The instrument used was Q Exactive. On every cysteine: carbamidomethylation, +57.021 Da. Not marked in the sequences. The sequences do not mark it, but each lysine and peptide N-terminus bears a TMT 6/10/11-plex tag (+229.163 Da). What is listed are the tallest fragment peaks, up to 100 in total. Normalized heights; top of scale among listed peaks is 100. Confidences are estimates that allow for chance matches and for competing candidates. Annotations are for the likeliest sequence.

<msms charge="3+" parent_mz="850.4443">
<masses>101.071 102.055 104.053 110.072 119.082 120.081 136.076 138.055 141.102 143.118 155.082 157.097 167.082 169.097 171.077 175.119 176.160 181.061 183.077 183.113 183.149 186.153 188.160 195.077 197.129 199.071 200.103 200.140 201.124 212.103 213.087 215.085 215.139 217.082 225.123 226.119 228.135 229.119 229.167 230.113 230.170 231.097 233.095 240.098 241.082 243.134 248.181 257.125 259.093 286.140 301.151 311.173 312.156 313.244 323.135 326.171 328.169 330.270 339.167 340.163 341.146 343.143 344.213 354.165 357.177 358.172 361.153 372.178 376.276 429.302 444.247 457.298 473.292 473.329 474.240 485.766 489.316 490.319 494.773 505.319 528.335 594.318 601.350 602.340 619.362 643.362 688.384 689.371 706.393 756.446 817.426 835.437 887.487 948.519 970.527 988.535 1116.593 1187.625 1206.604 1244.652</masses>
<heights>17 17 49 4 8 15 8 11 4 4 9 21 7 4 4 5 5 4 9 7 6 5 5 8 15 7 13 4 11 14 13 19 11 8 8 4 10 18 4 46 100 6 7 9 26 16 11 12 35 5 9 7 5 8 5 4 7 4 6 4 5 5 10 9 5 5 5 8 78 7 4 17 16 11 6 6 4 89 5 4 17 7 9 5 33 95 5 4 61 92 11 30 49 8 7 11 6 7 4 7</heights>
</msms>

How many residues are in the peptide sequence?
Residue count: 19.

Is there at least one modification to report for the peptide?
No, nothing to report.

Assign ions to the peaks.
376.28: y1 +K
490.32: y2 +N
619.36: y3 +E
706.39: y4 +S
835.44: y5 +E
948.52: y6 +L
1206.60: y8 +EE
344.21: b1 +N
457.30: b2 +I
528.34: b3 +A
643.36: b4 +D
756.45: b5 +L
887.49: b6 +M
988.54: b7 +T
1116.59: b8 +Q
1187.63: b9 +A
1244.65: b10 +G
473.29: y2-NH3
601.35: y3-H2O
602.34: y3-NH3
688.38: y4-H2O
689.37: y4-NH3
817.43: y5-H2O
970.53: b7-H2O
429.30: a2
157.10: internal GV
199.07: internal ES-H2O
200.10: internal QA
201.12: internal DL-CO
212.10: internal TQ-H2O
215.09: internal MT-H2O
215.14: internal EL-CO
217.08: internal ES
225.12: internal EL-H2O
228.14: internal AGV
229.12: internal DL
230.11: internal TQ
231.10: internal EE-CO
233.10: internal MT
241.08: internal EE-H2O
243.13: internal EL
257.13: internal QAG
259.09: internal EE
286.14: internal GVE
301.15: internal TQA
343.14: internal MTQ-H2O
354.17: internal EEL-H2O
357.18: internal AGVE
358.17: internal TQAG
361.15: internal MTQ
372.18: internal EEL
474.24: internal LMTQ
101.07: imm Q
102.06: imm E
104.05: imm M
230.17: whole tag

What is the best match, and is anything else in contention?
NIADLMTQAGVEELESENK
How sure: near certain, 99%

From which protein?
Heat shock factor-binding protein 1 (HSBP1, O75506), residues 51 to 69.

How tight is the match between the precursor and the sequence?
Calculation gives m/z 850.4438, hence an error of +0.6 ppm.

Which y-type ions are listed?
y1, y2, y3, y4, y5, y6 and y8.

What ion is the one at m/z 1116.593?
The ion observed at m/z 1116.593 is b8. It represents the first 8 residues (NIADLMTQ), charge 1+.